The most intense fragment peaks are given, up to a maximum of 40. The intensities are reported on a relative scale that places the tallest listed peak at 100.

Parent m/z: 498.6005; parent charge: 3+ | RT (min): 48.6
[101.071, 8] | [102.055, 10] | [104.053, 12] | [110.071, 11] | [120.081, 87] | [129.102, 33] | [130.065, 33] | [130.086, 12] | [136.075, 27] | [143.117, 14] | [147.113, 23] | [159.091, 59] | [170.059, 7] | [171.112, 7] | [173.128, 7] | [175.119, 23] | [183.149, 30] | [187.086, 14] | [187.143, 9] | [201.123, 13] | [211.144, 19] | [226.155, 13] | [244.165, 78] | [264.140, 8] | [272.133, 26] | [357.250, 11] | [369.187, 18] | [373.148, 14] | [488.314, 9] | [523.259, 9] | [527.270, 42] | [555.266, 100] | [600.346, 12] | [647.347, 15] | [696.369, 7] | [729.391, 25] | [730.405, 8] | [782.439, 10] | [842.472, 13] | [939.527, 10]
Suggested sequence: RDPWPLEGWLPK 0.99
PTMs: none
Formula: C72H104N18O17
Monoisotopic mass: 1492.7827 Da
Precursor mass error: -2.0 ppm
Share of listed intensity explained: 63%
Source protein: SH3 domain-containing protein (PCOR1329_LOCUS83638, A0ABN9Y8Y5)
Residues: 662-673
Precursor neutral mass: 1492.780 Da
Peak annotations: 102.06: imm E, 129.10: y1-H2O, 130.09: y1-NH3, 147.11: y1, 159.09: imm W, 183.15: internal PL-CO, 211.14: internal PL, 226.16: y2-H2O, 244.17: y2, 272.13: b2, 357.25: y3, 369.19: b3, 373.15: internal EGW, 527.27: a4, 555.27: b4, 600.35: y5, 696.37: internal PLEGWL, 729.39: y6, 842.47: y7, 939.53: y8

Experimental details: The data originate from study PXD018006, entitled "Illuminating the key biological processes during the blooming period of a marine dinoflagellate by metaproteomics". The analysed material came from Prorocentrum donghaiense. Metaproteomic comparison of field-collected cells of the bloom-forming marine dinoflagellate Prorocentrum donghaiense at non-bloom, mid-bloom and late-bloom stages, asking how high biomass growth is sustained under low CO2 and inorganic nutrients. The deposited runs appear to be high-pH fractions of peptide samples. Experimental condition: material: cells (field phytoplankton); setting: coastal sea, dinoflagellate bloom area; extract: tryptic peptides, high-pH reversed-phase fraction. The peptides come from proteins digested with trypsin. Instrument = Q Exactive HF; fragmentation = HCD.